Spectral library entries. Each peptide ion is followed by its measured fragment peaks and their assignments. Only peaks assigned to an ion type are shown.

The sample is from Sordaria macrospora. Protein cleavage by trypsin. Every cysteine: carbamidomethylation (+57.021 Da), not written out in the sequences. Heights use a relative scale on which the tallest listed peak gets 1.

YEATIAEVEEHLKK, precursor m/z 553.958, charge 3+
#1 m=129.102 i=0.100 <y1-H2O>
#2 m=130.086 i=0.051 <y1-NH3>
#3 m=136.076 i=1.000 <Imm-Y>
#4 m=147.113 i=0.124 <y1>
#5 m=173.093 i=0.086 <int(AT)>
#6 m=185.129 i=0.036 <int(IA)>
#7 m=187.144 i=0.140 <int(TI-CO)>
#8 m=201.087 i=0.068 <int(EA)>
#9 m=215.139 i=0.045 <int(TI)>
#10 m=265.118 i=0.549 <a2>
#11 m=268.166 i=0.105 <int(ATI-H2O)>
#12 m=275.208 i=0.050 <y2>
#13 m=286.176 i=0.033 <int(ATI)>
#14 m=293.113 i=0.289 <b2>
#15 m=364.152 i=0.032 <b3>
#16 m=525.349 i=0.065 <y4>
#17 m=654.395 i=0.063 <y5>
#18 m=783.434 i=0.143 <y6>
#19 m=882.508 i=0.166 <y7>
#20 m=994.530 i=0.039 <y8-NH3>
#21 m=1011.549 i=0.165 <y8>
#22 m=1082.587 i=0.244 <y9>
Estimated confidence: 99%

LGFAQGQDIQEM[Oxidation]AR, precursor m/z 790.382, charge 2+
#1 m=120.081 i=0.646 <Imm-F>
#2 m=175.119 i=0.073 <y1>
#3 m=200.103 i=0.114 <int(AQ)>
#4 m=205.097 i=0.090 <int(GF)>
#5 m=219.113 i=0.055 <int(FA)>
#6 m=246.156 i=0.065 <y2>
#7 m=276.134 i=0.102 <int(GFA)>
#8 m=318.181 i=0.367 <b3>
#9 m=361.223 i=0.125 <a4>
#10 m=389.219 i=0.148 <b4>
#11 m=393.191 i=0.092 <y3>
#12 m=404.190 i=0.052 <int(GFAQ)>
#13 m=458.237 i=0.052 <y4-CH4SO>
#14 m=517.278 i=0.074 <b5>
#15 m=522.235 i=0.157 <y4>
#16 m=586.296 i=0.132 <y5-CH4SO>
#17 m=587.269 i=0.078 <y10-H2O 2+>
#18 m=650.293 i=0.303 <y5>
#19 m=699.382 i=0.137 <y6-CH4SO>
#20 m=763.377 i=0.226 <y6>
#21 m=814.405 i=0.193 <y7-CH4SO>
#22 m=878.405 i=0.338 <y7>
#23 m=942.469 i=0.095 <y8-CH4SO>
#24 m=999.483 i=0.677 <y9-CH4SO>
#25 m=1006.461 i=0.187 <y8>
#26 m=1046.452 i=0.056 <y9-NH3>
#27 m=1063.483 i=1.000 <y9>
#28 m=1127.546 i=0.201 <y10-CH4SO>
#29 m=1174.513 i=0.152 <y10-NH3>
#30 m=1191.540 i=0.226 <y10>
#31 m=1198.581 i=0.116 <y11-CH4SO>
#32 m=1262.578 i=0.131 <y11>
Estimated confidence: 99%